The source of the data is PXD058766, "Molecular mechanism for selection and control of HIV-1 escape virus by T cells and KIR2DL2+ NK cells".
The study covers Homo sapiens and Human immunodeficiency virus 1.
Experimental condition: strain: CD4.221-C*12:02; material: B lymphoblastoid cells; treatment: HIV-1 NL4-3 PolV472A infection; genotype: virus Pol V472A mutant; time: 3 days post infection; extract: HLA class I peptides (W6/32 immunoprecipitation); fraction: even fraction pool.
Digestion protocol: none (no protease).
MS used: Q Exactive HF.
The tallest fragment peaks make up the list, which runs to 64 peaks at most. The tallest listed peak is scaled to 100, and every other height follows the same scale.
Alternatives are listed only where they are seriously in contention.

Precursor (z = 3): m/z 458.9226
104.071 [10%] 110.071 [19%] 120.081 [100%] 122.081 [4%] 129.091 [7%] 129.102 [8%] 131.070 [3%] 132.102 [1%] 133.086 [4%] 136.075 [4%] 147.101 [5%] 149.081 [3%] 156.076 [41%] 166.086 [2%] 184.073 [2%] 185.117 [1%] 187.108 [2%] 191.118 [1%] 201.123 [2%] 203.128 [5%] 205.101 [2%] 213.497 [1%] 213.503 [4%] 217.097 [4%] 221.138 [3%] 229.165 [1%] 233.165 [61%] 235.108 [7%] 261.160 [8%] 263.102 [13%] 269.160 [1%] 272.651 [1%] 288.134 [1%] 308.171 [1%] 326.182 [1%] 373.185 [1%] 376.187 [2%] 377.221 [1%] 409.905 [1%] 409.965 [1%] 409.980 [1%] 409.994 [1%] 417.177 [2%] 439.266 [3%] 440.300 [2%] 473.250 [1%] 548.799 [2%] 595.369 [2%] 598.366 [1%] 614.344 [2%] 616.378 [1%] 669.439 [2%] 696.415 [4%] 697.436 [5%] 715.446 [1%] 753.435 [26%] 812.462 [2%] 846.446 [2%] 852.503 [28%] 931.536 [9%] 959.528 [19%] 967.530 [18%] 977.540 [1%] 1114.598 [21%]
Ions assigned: 156.076 = y1, 269.160 = y2, 326.182 = y3, 439.266 = y4, 595.369 = y5, 696.415 = y6, 753.435 = y7, 377.221 = y7(2+), 852.503 = y8, 967.530 = y9, 1114.598 = y10, 614.344 = y11(2+), 261.160 = b2, 308.171 = y3-H2O, 548.799 = y10-H2O(2+), 233.165 = a2, 235.108 = int FD-CO, 263.102 = int FD, 376.187 = int IFD, 440.300 = int RLGL, 110.071 = imm H, 120.081 = imm F
Suggested sequence: FIFDVGTRLGLH
Probability: 99%
Mods: none; Theoretical neutral mass: 1373.7456 Da; Intensity explained: 73%; Backbone bonds with an ion: 11 of 11; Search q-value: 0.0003; Protein match: Cyclin-K (CCNK, O75909); Precursor neutral mass: 1373.746 Da